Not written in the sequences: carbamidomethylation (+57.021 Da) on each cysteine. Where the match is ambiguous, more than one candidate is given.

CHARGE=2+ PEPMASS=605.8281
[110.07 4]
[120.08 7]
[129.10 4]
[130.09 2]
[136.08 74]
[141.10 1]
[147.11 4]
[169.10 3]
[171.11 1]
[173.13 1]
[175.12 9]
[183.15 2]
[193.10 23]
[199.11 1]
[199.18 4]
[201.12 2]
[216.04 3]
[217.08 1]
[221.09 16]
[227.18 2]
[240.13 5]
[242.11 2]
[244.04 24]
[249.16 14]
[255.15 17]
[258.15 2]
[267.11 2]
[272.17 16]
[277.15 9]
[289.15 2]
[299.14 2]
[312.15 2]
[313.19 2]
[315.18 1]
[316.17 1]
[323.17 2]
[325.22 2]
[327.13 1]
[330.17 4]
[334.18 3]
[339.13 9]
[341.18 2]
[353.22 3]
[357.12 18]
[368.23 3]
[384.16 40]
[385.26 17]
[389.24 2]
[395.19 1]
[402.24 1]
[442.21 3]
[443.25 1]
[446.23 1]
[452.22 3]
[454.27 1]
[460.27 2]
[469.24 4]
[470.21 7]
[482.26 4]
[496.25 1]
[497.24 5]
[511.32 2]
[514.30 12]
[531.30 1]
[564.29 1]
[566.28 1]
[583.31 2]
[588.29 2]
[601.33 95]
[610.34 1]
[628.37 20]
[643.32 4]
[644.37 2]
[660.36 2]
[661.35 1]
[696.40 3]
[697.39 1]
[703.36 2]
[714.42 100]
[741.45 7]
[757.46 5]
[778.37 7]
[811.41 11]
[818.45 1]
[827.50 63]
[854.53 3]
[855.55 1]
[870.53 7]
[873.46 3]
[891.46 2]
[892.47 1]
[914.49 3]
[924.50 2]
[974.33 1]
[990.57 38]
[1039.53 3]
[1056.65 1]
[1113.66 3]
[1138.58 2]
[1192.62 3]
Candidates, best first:
  GYYLISELPR, 0.99
Molecular formula: C57H87N13O16
Mass error: +1.9 ppm
Explained intensity: 70%
From protein: PLAT domain-containing protein (g.19233, A0A1B6GEY0)
Measured neutral mass: 1209.642 Da
Peaks accounted for: {"175.12": "y1+ +R", "272.17": "y2+ +P", "385.26": "y3+ +L", "514.30": "y4+ +E", "601.33": "y5+ +S", "714.42": "y6+ +I", "827.50": "y7+ +L", "990.57": "y8+ +Y", "221.09": "b2+ +GY", "384.16": "b3+ +Y", "497.24": "b4+ +L", "255.15": "y2-NH3+", "368.23": "y3-NH3+", "696.40": "y6-H2O+", "697.39": "y6-NH3+", "193.10": "a2+", "469.24": "a4+", "173.13": "int(IS-CO)", "199.18": "int(LI-CO)", "201.12": "int(IS)", "217.08": "int(SE)", "227.18": "int(LI)", "249.16": "int(YL-CO)", "277.15": "int(YL)", "299.14": "int(YY-CO)", "312.15": "int(ISE-H2O)", "327.13": "int(YY)", "330.17": "int(ISE)", "443.25": "int(LISE)", "136.08": "Y immonium"}

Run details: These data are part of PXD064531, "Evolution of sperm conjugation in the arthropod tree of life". Recorded for this sample: organism: Cuerna striata; material: spermatostyles (pooled from several males); extract: SDS-PAGE gel slice, in-gel tryptic digest; fraction: gel slice 2. The protein sample was treated with trypsin for digestion. Acquired on Orbitrap Fusion Lumos.